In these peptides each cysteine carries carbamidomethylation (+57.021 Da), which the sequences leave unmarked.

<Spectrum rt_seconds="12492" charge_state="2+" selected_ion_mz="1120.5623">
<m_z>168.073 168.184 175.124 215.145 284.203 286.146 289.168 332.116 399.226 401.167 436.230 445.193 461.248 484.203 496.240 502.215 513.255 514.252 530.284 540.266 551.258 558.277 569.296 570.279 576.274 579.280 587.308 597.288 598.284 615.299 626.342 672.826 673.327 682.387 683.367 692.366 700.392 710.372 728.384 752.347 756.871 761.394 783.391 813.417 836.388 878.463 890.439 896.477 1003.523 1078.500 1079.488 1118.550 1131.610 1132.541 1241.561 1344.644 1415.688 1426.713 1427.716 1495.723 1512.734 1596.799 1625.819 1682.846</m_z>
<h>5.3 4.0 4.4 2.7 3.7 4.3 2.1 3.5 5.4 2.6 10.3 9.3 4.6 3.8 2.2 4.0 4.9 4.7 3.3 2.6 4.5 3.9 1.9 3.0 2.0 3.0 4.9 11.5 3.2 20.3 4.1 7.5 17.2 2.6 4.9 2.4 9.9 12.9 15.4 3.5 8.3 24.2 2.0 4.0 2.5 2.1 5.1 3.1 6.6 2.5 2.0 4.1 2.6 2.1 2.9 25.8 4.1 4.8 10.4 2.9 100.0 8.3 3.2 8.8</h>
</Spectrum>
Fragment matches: 399.226 -> int. DLGL, 401.167 -> int. DDLG, 436.230 -> y3, 445.193 -> b4, 530.284 -> a5, 540.266 -> b5-H2O, 551.258 -> y4, 558.277 -> b5, 587.308 -> a6, 597.288 -> b6-H2O, 615.299 -> b6, 672.826 -> y11^2, 700.392 -> a7, 710.372 -> b7-H2O, 728.384 -> b7, 756.871 -> y13^2, 761.394 -> y6, 813.417 -> y14^2, 878.463 -> b9-H2O, 890.439 -> y7, 896.477 -> b9, 1003.523 -> y8, 1118.550 -> y9, 1344.644 -> y11, 1415.688 -> y12, 1512.734 -> y13, 1625.819 -> y14, 1682.846 -> y15
Possible peptides:
1) LTDDLGLPAPEDLEPIDFNR (0.99)
Mods: none | Elemental formula: C99H154N24O35 | Theoretical neutral mass: 2239.1008 Da | Share of listed intensity explained: 69% | Bond coverage: 12 of 19 | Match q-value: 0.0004 | Order taken from the database: L1-D4, P10-E11, P15-I16, F18-R20

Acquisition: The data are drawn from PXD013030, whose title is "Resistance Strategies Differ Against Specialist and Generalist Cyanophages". Sample conditions: organism: Synechococcus; treatment: cyanophage infection. For digestion, trypsin was used. The fragmentation method was HCD, and the measurements were made on Q Exactive.